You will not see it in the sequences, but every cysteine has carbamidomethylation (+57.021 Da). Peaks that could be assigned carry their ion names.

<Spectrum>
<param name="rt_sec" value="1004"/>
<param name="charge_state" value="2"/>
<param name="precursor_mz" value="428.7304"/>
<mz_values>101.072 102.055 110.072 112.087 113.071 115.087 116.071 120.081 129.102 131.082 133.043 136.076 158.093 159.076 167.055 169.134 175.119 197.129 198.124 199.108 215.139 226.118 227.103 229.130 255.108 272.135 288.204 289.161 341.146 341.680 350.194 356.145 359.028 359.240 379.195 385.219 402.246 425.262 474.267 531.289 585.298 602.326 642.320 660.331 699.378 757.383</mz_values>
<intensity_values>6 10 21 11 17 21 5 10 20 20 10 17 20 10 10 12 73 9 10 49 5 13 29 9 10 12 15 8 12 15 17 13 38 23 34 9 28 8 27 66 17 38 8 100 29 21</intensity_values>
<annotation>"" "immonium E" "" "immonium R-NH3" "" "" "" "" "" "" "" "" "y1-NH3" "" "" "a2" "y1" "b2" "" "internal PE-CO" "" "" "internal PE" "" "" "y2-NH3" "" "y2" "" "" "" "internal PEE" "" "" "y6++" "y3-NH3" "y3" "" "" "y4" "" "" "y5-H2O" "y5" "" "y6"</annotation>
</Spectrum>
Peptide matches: {"VPEEINR": "near certain, 99%"}
PTMs: none
Molecular formula: C36H61N11O13
Precursor mass error: +1.4 ppm
Intensity explained: 53%
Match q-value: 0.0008
Measured neutral mass: 855.446 Da
Order not shown by the fragments: none

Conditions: Protein digestion was performed with trypsin. Measurements were performed with Q Exactive as the instrument.